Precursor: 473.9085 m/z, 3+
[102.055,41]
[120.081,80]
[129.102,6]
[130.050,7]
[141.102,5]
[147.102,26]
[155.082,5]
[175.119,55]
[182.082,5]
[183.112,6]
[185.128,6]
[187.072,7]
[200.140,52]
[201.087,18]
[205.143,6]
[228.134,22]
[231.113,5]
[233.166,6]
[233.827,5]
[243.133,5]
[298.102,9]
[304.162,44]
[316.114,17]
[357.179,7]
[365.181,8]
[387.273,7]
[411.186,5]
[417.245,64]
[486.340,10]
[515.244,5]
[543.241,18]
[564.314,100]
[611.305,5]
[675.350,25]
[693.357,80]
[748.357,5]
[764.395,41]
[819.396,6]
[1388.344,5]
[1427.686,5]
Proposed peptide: NIEGELAEFLER (confidence 99%)
PTMs: none
Calculated mass: 1418.7042 Da
Precursor mass error: -0.3 ppm
Matched intensity: 84%
Backbone bonds with an ion: 9 of 11
Source protein: Beta-lactamase domain protein (Pden_2228, A1B476)
Position in protein: 503-514
Organism: Paracoccus denitrificans
Precursor neutral mass: 1418.704 Da
Annotated peaks: {"y1": 175.12, "y2": 304.16, "y3": 417.25, "y4": 564.31, "y5": 693.36, "y6": 764.40, "b2": 228.13, "b3": 357.18, "b5": 543.24, "y5-H2O": 675.35, "a2": 200.14, "a5": 515.24, "LA internal": 185.13, "EG internal": 187.07, "AE internal": 201.09, "IE internal": 243.13, "EGE-H2O internal": 298.10, "EGE internal": 316.11, "imm E": 102.06, "imm F": 120.08}

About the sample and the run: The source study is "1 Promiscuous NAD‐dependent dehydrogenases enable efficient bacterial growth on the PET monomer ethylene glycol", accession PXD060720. The sample is from Paracoccus denitrificans SD1. Conditions of this sample: material: cells. The protein sample was treated with trypsin for digestion. Fragmentation: HCD; instrument: Orbitrap Exploris 480.